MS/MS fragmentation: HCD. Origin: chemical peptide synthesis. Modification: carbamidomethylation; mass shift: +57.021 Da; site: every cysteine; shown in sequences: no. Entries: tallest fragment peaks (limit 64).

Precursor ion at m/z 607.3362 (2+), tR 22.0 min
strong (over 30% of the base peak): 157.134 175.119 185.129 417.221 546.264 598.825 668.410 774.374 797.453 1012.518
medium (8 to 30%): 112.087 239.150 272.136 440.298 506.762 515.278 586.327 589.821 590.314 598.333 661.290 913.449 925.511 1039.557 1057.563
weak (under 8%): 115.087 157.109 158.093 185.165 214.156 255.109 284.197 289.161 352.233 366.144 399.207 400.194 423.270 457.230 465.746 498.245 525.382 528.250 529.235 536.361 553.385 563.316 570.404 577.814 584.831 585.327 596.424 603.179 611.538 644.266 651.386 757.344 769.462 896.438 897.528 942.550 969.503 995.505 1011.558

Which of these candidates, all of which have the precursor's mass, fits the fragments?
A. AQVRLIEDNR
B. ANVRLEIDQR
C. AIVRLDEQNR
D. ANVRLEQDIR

The answer is C. In terms of matched b and y ions, the counts are 4 for A, 2 for B, 16 for C and 2 for D.

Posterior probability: 99%
Peak identities: precursor-NH3 2+ 598.825; b6 668.410; y4 546.264; a2 157.134; b2 185.129; y1 175.119; y6 774.374; y3 417.221; y8-NH3 1012.518; b7 797.453; precursor-H2O 2+ 598.333; y5 661.290; y7-NH3 913.449; b4 440.298; b9 1039.557; b8 925.511; y2-NH3 272.136; y8-NH3 2+ 506.762; Imm-R-NH3 112.087; y8 2+ 515.278; y1-NH3 158.093; b4-NH3 423.270; a9 1011.558; b5 553.385; y7-NH3 2+ 457.230; b3 284.197; a7 769.462; y2 289.161; y4-H2O 528.250; y3-NH3 400.194; y7 2+ 465.746; y4-NH3 529.235; y5-NH3 644.266; b5-NH3 536.361; y1-H2O 157.109; b6-NH3 651.386; y6-NH3 757.344